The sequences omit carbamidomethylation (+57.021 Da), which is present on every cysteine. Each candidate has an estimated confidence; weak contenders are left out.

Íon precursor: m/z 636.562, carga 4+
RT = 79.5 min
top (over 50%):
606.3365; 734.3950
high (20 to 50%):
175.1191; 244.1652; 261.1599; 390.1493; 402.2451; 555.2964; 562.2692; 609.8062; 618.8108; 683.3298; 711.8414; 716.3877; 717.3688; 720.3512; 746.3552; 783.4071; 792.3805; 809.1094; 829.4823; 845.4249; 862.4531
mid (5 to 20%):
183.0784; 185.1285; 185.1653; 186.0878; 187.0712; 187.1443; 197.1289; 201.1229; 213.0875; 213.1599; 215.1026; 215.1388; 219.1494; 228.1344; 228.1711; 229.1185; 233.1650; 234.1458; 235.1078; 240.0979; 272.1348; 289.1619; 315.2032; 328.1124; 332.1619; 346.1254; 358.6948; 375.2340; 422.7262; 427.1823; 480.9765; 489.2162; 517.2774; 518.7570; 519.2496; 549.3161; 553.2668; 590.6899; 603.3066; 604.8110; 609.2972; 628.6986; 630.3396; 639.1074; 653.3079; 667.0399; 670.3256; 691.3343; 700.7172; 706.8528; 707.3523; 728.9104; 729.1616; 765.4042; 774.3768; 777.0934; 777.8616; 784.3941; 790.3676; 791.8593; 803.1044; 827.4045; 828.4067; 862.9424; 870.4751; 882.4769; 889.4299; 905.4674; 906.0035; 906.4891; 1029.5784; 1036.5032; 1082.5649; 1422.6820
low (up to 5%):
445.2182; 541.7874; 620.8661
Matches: {"WTHDLHVFSLEGCVQQGFLNR": "near certain"}
Calculated monoisotopic mass: 2542.2176 Da
Explained intensity: 39%
Bond coverage: 16 of 20
Protein's organism: Myxococcus xanthus
Neutral mass: 2542.219 Da
Peak labels:
| m/z | ion |
|---|---|
| 606.3365 | y5 |
| 734.3950 | y6 |
| 683.3298 | b11^2 |
| 862.4531 | y7 |
| 175.1191 | y1 |
| 845.4249 | y7-NH3 |
| 711.8414 | b12^2 |
| 717.3688 | y6-NH3 |
| 402.2451 | y3 |
| 618.8108 | b10^2 |
| 609.8062 | b10-H2O^2 |
| 562.2692 | b9^2 |
| 553.2668 | b9-H2O^2 |
| 549.3161 | y4 |
| 889.4299 | b7 |
| 791.8593 | b13^2 |
| 1036.5032 | b8 |
| 289.1619 | y2 |
| 272.1348 | y2-NH3 |
| 790.3676 | b6 |
| 518.7570 | b8^2 |
| 1422.6820 | b12 |
| 653.3079 | b5 |
| 445.2182 | b7^2 |

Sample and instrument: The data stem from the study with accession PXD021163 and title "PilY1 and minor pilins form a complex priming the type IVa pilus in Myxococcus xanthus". The sample is from Myxococcus xanthus DK 1622. The sample was digested using trypsin. Note that the instrument was Q Exactive.